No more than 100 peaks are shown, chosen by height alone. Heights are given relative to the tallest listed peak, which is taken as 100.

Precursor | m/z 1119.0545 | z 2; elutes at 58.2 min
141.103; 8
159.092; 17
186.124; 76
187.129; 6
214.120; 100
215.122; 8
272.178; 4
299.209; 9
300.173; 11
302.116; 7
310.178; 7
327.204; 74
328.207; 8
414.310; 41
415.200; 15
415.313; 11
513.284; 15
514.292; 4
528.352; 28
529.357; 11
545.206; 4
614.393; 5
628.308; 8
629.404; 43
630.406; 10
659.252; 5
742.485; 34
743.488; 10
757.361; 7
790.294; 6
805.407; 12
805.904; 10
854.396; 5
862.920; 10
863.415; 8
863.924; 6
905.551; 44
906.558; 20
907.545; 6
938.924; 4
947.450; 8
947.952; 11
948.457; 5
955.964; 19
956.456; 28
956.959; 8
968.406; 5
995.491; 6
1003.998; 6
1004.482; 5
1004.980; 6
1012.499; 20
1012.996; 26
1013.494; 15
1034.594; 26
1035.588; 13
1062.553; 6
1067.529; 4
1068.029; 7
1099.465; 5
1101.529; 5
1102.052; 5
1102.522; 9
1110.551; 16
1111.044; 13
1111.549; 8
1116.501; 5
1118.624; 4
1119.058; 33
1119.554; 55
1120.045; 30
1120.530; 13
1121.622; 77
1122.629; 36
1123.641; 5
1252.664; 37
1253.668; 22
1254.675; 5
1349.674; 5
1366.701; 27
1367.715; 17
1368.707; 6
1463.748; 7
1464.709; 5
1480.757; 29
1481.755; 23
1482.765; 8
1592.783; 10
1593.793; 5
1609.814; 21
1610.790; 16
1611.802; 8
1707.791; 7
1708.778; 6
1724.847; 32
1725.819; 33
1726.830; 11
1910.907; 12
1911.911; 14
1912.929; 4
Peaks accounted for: 414.310 y3 +PK(me3)K; 528.352 y4 +N; 629.404 y5 +T; 742.485 y6 +L; 905.551 y7 +Y; 1034.594 y8 +E; 1121.622 y9 +S; 1252.664 y10 +M; 1366.701 y11 +N; 1480.757 y12 +N; 1609.814 y13 +E; 805.407 y13^2; 1724.847 y14 +D; 862.920 y14^2; 1910.907 y15 +W; 955.964 y15^2; 1012.499 y16^2 +L; 214.120 b2 +NV; 327.204 b3 +L; 513.284 b4 +W; 628.308 b5 +D; 757.361 b6 +E; 1116.501 b9 +NNM; 1349.674 y11-NH3; 1463.748 y12-NH3; 1592.783 y13-NH3; 1707.791 y14-NH3; 854.396 y14-NH3^2; 947.450 y15-NH3^2; 1003.998 y16-NH3^2; 310.178 b3-NH3; 968.406 b8-NH3; 1099.465 b9-NH3; 186.124 a2; 299.209 a3; 1110.551 parent-NH3^2; 1119.058 parent^2; 272.178 internal LW-CO; 300.173 internal LW; 302.116 internal WD; 415.200 internal LWD; 545.206 internal WDEN; 159.092 immonium W; 187.129 a2 13C; 215.122 b2 13C; 328.207 b3 13C; 415.313 y3 13C; 514.292 b4 13C; 529.357 y4 13C; 630.406 y5 13C; 743.488 y6 13C; 805.904 y13^2 13C; 863.415 y14^2 13C; 863.924 y14^2 13C2; 906.558 y7 13C; 947.952 y15-NH3^2 13C; 948.457 y15-NH3^2 13C2; 1012.996 y16^2 13C; 1013.494 y16^2 13C2; 1111.044 parent-NH3^2 13C; 1111.549 parent-NH3^2 13C2; 1119.554 parent^2 13C; 1122.629 y9 13C; 1123.641 y9 13C2; 1253.668 y10 13C; 1254.675 y10 13C2; 1367.715 y11 13C; 1368.707 y11 13C2; 1481.755 y12 13C; 1482.765 y12 13C2; 1593.793 y13-NH3 13C; 1911.911 y15 13C; 1912.929 y15 13C2
Assignment: NVLWDENNMSEYLTNPK(me3)K
Estimated probability: 85%
Close rivals: none of these, probability 15%
Mods: trimethylation on K17
Formula: C99H153N25O32S
Protein match: Cytochrome c isoform 1 (CYC1, P00044)
Position in protein: 62-79
Measured neutral mass: 2236.094 Da
Stretches of unproven order: N1-V2, P16-K18

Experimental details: Derived from Saccharomyces cerevisiae. Conditions of this sample: material: mitochondria; genotype: wild type; method: Orbitrap Exploris 480, DDA positive mode. Proteolytic enzyme: trypsin. How were the ions fragmented? By HCD.